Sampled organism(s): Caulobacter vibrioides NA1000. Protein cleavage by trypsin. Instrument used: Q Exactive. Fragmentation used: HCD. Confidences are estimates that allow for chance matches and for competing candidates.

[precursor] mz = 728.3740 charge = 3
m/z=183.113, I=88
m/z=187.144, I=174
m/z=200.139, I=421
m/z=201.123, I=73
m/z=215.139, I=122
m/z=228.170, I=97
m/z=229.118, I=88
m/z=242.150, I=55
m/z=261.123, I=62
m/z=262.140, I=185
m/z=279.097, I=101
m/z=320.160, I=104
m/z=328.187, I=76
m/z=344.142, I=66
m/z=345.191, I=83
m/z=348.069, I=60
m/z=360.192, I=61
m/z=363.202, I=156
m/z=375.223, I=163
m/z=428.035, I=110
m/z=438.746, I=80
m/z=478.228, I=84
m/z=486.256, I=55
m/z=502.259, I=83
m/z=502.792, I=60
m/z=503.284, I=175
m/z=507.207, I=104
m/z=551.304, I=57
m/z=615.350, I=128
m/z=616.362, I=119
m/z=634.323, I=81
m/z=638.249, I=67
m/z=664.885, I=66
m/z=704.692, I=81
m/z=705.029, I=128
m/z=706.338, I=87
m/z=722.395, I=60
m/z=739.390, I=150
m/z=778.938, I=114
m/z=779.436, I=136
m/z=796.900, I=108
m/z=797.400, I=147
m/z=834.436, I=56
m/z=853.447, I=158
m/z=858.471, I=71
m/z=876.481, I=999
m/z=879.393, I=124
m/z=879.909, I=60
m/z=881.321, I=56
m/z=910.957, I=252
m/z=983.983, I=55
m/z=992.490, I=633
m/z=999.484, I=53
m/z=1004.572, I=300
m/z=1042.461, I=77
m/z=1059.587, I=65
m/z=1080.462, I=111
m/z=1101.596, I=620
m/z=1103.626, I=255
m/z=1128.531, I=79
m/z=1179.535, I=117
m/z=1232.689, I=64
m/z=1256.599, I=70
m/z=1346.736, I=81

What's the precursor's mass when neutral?
Evaluating 3 × (m/z − 1.00728) gives 2182.100 Da.

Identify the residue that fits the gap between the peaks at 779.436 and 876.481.
The gap is 97.045, which matches proline (P), residue mass 97.053.

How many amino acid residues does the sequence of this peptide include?
18 amino acid residues.

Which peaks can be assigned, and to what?
m/z 262.140: y2
m/z 375.223: y3
m/z 503.284: y4
m/z 616.362: y5
m/z 779.436: y6
m/z 876.481: y7
m/z 438.746: y7++
m/z 1004.572: y8
m/z 502.792: y8++
m/z 1232.689: y10
m/z 1346.736: y11
m/z 739.390: y12++
m/z 796.900: y13++
m/z 853.447: y14++
m/z 910.957: y15++
m/z 992.490: y16++
m/z 704.692: y17+++
m/z 200.139: b2
m/z 363.202: b3
m/z 478.228: b4
m/z 706.338: b6
m/z 1080.462: b9
m/z 1179.535: b10
m/z 486.256: y4-NH3
m/z 858.471: y7-H2O
m/z 983.983: y16-NH3++
m/z 183.113: b2-NH3
m/z 345.191: b3-H2O
m/z 201.123: internal-DL-CO
m/z 228.170: internal-VK
m/z 229.118: internal-DL
m/z 242.150: internal-LQ
m/z 261.123: internal-PY
m/z 279.097: internal-YD
m/z 344.142: internal-DLD
m/z 507.207: internal-YDLD
m/z 615.350: internal-PYLQL
m/z 705.029: y17+++ isotope
m/z 797.400: y13++ isotope

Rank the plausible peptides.
  AKYDLDMNEVKPYLQLDK: 99%